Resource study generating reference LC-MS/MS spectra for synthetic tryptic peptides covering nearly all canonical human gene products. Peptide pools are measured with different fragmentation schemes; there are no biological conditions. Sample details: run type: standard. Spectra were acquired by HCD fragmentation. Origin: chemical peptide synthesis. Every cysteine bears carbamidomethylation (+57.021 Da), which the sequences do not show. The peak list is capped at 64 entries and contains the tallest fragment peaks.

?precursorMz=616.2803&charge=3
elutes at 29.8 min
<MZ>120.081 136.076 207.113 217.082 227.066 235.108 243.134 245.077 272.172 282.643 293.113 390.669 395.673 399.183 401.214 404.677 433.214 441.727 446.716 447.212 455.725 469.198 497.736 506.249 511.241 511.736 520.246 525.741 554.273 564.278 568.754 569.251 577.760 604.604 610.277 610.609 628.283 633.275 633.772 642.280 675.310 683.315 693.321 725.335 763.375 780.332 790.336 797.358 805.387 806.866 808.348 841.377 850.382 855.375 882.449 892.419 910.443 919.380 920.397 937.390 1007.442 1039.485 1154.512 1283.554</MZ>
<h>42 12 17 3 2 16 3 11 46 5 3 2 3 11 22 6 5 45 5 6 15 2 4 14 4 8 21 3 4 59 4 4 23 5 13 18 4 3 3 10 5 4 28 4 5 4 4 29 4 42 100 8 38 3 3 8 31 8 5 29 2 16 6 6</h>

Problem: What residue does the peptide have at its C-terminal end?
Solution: That is arginine (R).

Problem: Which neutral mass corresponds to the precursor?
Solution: Using (m/z − 1.00728) × 3, the mass is 1845.819 Da.

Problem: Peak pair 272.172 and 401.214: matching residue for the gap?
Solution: Difference 129.042, in line with glutamate (E) (residue mass 129.043).

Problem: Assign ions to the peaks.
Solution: 120.081: imm. F, 136.076: imm. Y, 207.113: a2, 217.082: int(ED-CO), 227.066: int(ED-H2O), 235.108: b2, 243.134: int(LE), 245.077: int(ED), 272.172: y2, 282.643: y4²⁺, 293.113: int(EY), 390.669: b6-NH3²⁺, 395.673: y6-H2O²⁺, 399.183: b6²⁺, 401.214: y3, 404.677: y6²⁺, 446.716: b7-H2O²⁺, 447.212: b7-NH3²⁺, 455.725: b7²⁺, 469.198: y7²⁺, 511.241: b8-H2O²⁺, 511.736: b8-NH3²⁺, 520.246: b8²⁺, 525.741: y8²⁺, 554.273: b4, 564.278: y4, 568.754: b9-H2O²⁺, 569.251: b9-NH3²⁺, 577.760: b9²⁺, 610.277: p-H2O³⁺, 610.609: p-NH3³⁺, 633.275: b10-H2O²⁺, 633.772: b10-NH3²⁺, 642.280: b10²⁺, 675.310: y5-H2O, 683.315: b5, 693.321: y5, 725.335: y11²⁺, 780.332: b6-NH3, 790.336: y6-H2O, 797.358: b6, 806.866: y12²⁺, 808.348: y6, 841.377: y13-H2O²⁺, 850.382: y13²⁺, 882.449: a7, 910.443: b7, 919.380: y7-H2O, 937.390: y7, 1039.485: b8, 1154.512: b9, 1283.554: b10

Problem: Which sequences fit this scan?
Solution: FSYRENLEDEYEPR (high, 99%)

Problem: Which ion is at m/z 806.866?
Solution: At m/z 806.866 the ion is y12²⁺, which denotes the last 12 residues (YRENLEDEYEPR), charge 2+.

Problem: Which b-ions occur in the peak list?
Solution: b2, b4, b5, b6, b7, b8, b9 and b10.

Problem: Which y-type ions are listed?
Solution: y2, y3, y4, y5, y6, y7, y8, y11, y12 and y13.

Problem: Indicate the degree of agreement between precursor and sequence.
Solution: Expected m/z 616.2796; deviation +1.1 ppm.